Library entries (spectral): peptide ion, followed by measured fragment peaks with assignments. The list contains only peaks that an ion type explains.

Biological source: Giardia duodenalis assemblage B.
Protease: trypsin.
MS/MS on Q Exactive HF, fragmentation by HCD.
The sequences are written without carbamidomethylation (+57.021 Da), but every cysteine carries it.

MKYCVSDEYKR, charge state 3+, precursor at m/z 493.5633
102.055 (0.130) [immonium E]
104.053 (0.534) [immonium M]
133.044 (0.131) [immonium C(cam)]
136.076 (1.000) [immonium Y]
175.119 (0.657) [y1+]
260.142 (0.170) [b2+]
289.158 (0.175) [y4-H2O++]
303.213 (0.146) [y2+]
399.199 (0.114) [y6++]
449.885 (0.183) [y10+++]
466.278 (0.300) [y3+]
528.743 (0.298) [y8++]
595.322 (0.358) [y4+]
610.269 (0.364) [y9++]
644.260 (0.110) [b10-NH3++]
674.327 (0.304) [y10++]
710.352 (0.359) [y5+]
797.378 (0.991) [y6+]
896.447 (0.710) [y7+]
1056.464 (0.267) [y8+]
P(correct): 0.99

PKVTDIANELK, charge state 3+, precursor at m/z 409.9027
86.097 (1.000) [immonium L/I]
102.055 (0.038) [immonium E]
129.102 (0.317) [y1-H2O+]
130.086 (0.090) [y1-NH3+]
147.113 (0.196) [y1+]
173.128 (0.028) [int(VT-CO)]
183.113 (0.031) [int(VT-H2O)]
186.087 (0.075) [int(AN)]
201.123 (0.157) [int(VT)]
216.098 (0.034) [int(NE-CO)]
217.080 (0.039) [int(TD)]
226.155 (0.149) [b2+]
244.092 (0.097) [int(NE)]
260.196 (0.246) [y2+]
262.146 (0.045) [b5-H2O++]
271.151 (0.133) [b5++]
315.129 (0.162) [int(ANE)]
325.224 (0.071) [b3+]
371.228 (0.089) [y3-H2O+]
389.238 (0.069) [y3+]
426.270 (0.046) [b4+]
428.211 (0.046) [int(IANE)]
486.253 (0.066) [y4-NH3+]
503.281 (0.210) [y4+]
523.292 (0.036) [b5-H2O+]
541.299 (0.205) [b5+]
557.307 (0.037) [y10-NH3++]
574.318 (0.381) [y5+]
654.373 (0.046) [b6+]
P(correct): 0.99

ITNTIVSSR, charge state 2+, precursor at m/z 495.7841
72.082 (0.501) [immonium V]
74.061 (0.033) [immonium T]
86.097 (1.000) [immonium L/I]
87.056 (0.064) [immonium N]
112.087 (0.028) [immonium R-NH3]
169.097 (0.051) [int(VS-H2O)]
175.119 (0.185) [y1+]
185.165 (0.307) [int(IV-CO)]
187.108 (0.070) [int(VS)]
187.144 (0.202) [a2+]
188.103 (0.034) [int(TN-CO)]
197.129 (0.056) [b2-H2O+]
213.160 (0.075) [int(IV)]
215.140 (0.130) [b2+]
216.097 (0.137) [int(TN)]
329.184 (0.030) [b3+]
349.182 (0.054) [y3+]
412.223 (0.028) [b4-H2O+]
430.228 (0.037) [b4+]
448.251 (0.171) [y4+]
561.338 (0.095) [y5+]
662.378 (0.116) [y6+]
776.422 (0.148) [y7+]
877.472 (0.076) [y8+]
P(correct): 0.99

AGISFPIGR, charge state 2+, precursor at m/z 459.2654
70.066 (0.071) [immonium P]
86.097 (1.000) [immonium L/I]
101.072 (0.025) [a2+]
120.081 (0.112) [immonium F]
129.066 (0.029) [b2+]
173.129 (0.038) [int(IS-CO)]
175.119 (0.078) [y1+]
183.113 (0.016) [int(IS-H2O)]
201.124 (0.052) [int(IS)]
221.643 (0.037) [y4++]
232.141 (0.021) [y2+]
242.150 (0.027) [b3+]
258.145 (0.015) [int(GIS)]
295.176 (0.023) [y5++]
311.172 (0.028) [b4-H2O+]
329.183 (0.027) [b4+]
425.251 (0.023) [y4-NH3+]
442.277 (0.292) [y4+]
589.345 (0.100) [y5+]
658.367 (0.017) [y6-H2O+]
676.376 (0.260) [y6+]
P(correct): 0.99

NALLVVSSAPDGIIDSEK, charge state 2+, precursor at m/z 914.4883
129.103 (0.050) [y1-H2O+]
147.113 (0.057) [y1+]
158.093 (0.097) [a2+]
185.129 (0.033) [int(AL)]
186.087 (0.221) [b2+]
213.161 (0.045) [int(LV)]
227.176 (0.047) [int(LL)]
271.176 (0.162) [a3+]
281.162 (0.050) [b3-H2O+]
282.144 (0.043) [b3-NH3+]
299.171 (1.000) [b3+]
363.188 (0.094) [y3+]
383.192 (0.037) [int(PDGI)]
395.231 (0.062) [b4-NH3+]
397.281 (0.033) [int(ALLV)]
412.256 (0.631) [b4+]
478.214 (0.164) [y4+]
483.328 (0.094) [a5+]
494.296 (0.109) [b5-NH3+]
496.279 (0.035) [int(PDGII)]
511.324 (0.294) [b5+]
591.298 (0.185) [y5+]
610.397 (0.065) [b6+]
611.302 (0.080) [int(PDGIID)]
761.406 (0.320) [y7+]
973.484 (0.745) [y9+]
1044.525 (0.281) [y10+]
1131.550 (0.259) [y11+]
1218.581 (0.629) [y12+]
1299.646 (0.038) [y13-H2O+]
1317.653 (0.534) [y13+]
1416.722 (0.270) [y14+]
1529.798 (0.098) [y15+]
P(correct): 0.99